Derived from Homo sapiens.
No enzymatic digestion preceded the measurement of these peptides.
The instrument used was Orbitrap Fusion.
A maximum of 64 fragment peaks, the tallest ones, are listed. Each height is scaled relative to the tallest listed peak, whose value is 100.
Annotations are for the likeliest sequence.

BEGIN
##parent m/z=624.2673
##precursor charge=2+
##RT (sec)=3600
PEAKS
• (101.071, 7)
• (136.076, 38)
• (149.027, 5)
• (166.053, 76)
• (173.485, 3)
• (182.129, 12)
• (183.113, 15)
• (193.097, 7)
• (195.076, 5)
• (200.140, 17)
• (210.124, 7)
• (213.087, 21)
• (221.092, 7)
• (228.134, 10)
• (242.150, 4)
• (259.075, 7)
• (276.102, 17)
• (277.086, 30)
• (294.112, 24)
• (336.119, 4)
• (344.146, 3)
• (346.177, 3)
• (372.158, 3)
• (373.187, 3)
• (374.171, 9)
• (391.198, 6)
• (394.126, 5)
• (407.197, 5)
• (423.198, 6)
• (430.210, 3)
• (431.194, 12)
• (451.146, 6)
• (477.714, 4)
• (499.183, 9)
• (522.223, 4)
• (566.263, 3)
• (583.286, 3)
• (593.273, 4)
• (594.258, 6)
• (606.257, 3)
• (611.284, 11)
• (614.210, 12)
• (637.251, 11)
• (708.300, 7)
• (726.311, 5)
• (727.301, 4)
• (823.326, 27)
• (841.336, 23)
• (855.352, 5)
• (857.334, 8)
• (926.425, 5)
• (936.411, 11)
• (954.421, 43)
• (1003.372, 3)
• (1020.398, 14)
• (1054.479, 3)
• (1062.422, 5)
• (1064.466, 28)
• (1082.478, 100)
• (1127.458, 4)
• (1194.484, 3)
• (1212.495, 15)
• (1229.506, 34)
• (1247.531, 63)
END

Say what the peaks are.
y1 +M[Oxidation] 166.053 | y2 +Q 294.112 | y3 +L 407.197 | y4 +D 522.223 | y5 +D 637.251 | y7 +GY 857.334 | y8 +Y 1020.398 | b2 +QV 228.134 | b3 +Y 391.198 | b5 +GY 611.284 | b6 +D 726.311 | b7 +D 841.336 | b8 +L 954.421 | b9 +Q 1082.478 | y2-18 276.102 | y2-17 277.086 | y8-17 1003.372 | b2-18 210.124 | b3-18 373.187 | b3-17 374.171 | b4-18 430.210 | b4-17 431.194 | b5-18 593.273 | b5-17 594.258 | b6-18 708.300 | b7-18 823.326 | b8-18 936.411 | b9-18 1064.466 | a1 101.071 | a2 200.140 | a5 583.286 | a8 926.425 | a9 1054.479 | prec 1247.531 | internal YG-28 193.097 | internal YG 221.092 | internal LQ 242.150 | internal GYD 336.119 | internal DDL 344.146 | internal YDD 394.126 | internal GYDD 451.146 | internal YGYD 499.183 | imm. Y 136.076

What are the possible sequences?
QVYGYDDLQM[Oxidation]
Confidence in the match: 99%
Other contenders: none

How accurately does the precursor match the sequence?
Calculated m/z: 624.2661; error: +2.0 ppm.